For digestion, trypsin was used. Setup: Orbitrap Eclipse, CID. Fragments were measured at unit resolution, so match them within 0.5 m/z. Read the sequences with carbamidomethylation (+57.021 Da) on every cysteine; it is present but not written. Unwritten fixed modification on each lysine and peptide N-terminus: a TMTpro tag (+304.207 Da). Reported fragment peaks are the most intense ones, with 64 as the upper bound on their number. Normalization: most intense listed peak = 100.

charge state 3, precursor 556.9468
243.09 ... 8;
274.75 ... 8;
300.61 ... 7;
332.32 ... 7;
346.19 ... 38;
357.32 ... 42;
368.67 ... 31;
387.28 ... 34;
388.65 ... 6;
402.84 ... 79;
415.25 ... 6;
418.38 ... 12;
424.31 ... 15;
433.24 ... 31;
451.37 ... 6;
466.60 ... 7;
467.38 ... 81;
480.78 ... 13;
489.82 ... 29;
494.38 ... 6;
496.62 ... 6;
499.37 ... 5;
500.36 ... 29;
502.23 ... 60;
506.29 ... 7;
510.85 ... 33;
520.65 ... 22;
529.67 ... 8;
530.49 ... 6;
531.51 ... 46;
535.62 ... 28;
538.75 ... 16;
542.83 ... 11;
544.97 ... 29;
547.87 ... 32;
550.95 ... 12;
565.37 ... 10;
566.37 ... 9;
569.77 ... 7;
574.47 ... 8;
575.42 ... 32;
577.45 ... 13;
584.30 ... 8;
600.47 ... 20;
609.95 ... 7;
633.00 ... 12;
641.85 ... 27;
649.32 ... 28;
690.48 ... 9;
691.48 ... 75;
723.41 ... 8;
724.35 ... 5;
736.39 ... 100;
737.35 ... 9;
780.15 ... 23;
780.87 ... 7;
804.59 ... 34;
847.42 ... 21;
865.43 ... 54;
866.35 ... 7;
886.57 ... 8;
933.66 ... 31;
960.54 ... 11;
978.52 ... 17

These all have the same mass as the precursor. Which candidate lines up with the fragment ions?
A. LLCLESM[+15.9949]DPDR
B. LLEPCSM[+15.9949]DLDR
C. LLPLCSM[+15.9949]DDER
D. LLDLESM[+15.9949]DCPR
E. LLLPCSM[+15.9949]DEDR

Answer A: LLCLESM[+15.9949]DPDR.

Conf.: 99%
Labelled peaks:
736.39	y6
467.38	b5 2+
691.48	b3
502.23	y4
865.43	y7
531.51	b2
804.59	b4
387.28	y3
510.85	b6 2+
575.42	b7-H2O 2+
933.66	b5
368.67	y6 2+
433.24	y7 2+
489.82	y8 2+
649.32	y5
641.85	b8 2+
847.42	y7-H2O
978.52	y8
424.31	y7-H2O 2+
480.78	y8-H2O 2+
633.00	b8-H2O 2+
418.38	b1
960.54	y8-H2O
737.35	y6 M+1
690.48	b9 2+
584.30	b7 2+
866.35	y7 M+1
569.77	y9 2+